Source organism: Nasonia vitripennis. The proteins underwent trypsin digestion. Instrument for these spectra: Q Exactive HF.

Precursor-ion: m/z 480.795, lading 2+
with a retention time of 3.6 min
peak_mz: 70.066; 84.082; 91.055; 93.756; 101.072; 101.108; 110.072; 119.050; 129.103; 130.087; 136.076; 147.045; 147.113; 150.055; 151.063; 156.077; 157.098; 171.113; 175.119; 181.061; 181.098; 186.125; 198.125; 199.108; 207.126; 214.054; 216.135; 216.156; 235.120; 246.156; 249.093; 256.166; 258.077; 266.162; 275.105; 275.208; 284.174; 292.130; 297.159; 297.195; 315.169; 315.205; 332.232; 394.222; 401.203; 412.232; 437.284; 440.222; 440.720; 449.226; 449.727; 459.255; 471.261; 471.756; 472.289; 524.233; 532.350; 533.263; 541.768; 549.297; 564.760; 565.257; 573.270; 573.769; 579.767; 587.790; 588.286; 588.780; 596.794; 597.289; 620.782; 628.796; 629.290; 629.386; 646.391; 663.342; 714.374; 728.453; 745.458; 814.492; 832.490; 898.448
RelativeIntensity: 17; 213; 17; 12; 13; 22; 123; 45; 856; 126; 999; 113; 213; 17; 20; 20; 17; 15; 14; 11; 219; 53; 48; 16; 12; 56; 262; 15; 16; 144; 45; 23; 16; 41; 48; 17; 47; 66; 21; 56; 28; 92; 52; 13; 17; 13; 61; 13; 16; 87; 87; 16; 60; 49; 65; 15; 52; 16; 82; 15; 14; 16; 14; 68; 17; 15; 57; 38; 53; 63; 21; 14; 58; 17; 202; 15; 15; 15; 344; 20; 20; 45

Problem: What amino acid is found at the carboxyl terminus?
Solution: Lysine, K.

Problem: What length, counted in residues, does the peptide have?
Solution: 9 residues long.

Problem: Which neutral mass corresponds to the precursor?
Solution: 959.575 Da, calculated as (m/z − 1.00728) × 2.

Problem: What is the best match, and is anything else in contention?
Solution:
- SKVNTVGKK: 99%

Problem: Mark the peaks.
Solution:
84.082	imm(K-NH3)
101.108	imm(K)
129.103	y1-H2O
130.087	y1-NH3
147.113	y1
198.125	b2-H2O
199.108	b2-NH3
216.135	b2
216.156	y4++
275.208	y2
297.159	internal VNT-H2O
297.195	b3-H2O
315.169	internal VNT
315.205	b3
332.232	y3
437.284	y8++
472.289	precursor-NH3++
532.350	y5
646.391	y6
745.458	y7
814.492	b8

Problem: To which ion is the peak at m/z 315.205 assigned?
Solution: m/z 315.205 is assigned as b3, that is, the first 3 residues (SKV), charge 1+.

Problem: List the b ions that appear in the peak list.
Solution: b2, b3 and b8.

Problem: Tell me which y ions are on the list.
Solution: y1, y2, y3, y4, y5, y6, y7 and y8.

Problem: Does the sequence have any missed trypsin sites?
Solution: 2, after K2 and K8.